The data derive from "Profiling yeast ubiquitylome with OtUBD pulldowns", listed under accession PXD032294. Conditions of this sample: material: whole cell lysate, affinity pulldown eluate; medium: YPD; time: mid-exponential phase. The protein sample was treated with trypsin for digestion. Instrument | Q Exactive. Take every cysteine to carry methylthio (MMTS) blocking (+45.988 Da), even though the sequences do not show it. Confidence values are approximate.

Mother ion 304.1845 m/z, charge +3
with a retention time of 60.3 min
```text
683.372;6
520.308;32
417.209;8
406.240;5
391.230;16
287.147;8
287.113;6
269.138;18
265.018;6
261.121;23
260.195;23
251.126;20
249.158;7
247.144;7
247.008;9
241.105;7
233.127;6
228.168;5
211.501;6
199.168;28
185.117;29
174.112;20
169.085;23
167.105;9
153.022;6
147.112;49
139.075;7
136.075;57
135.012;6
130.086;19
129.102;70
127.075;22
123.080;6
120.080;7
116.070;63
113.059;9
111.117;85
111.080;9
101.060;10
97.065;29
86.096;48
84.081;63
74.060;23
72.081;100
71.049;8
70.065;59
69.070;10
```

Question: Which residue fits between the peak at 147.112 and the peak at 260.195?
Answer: The distance between the peaks is 113.083, which fits the residue mass of leucine or isoleucine (L/I), 113.084.

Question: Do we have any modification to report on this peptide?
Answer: Modifications to report: none.

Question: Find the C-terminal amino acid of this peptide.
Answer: The residue is lysine (K).

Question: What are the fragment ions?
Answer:
- 70.065: Imm-P
- 72.081: Imm-V
- 74.060: y1^2
- 84.081: Imm-K-NH3
- 86.096: Imm-L/I
- 129.102: y1-H2O
- 130.086: y1-NH3
- 136.075: Imm-Y
- 147.112: y1
- 228.168: b2
- 233.127: int YP-CO
- 260.195: y2
- 261.121: int YP
- 391.230: b3
- 406.240: y6^2
- 520.308: y4
- 683.372: y5

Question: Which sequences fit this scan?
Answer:
1. VKYPYIK 98%

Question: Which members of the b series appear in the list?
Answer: b2 and b3.

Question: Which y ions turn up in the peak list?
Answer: y1, y2, y4, y5 and y6.

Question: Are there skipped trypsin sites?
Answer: Yes; the enzyme missed 1, after K2.

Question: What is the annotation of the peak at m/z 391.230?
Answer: m/z 391.230 = b3; the first 3 residues (VKY), charge 1+.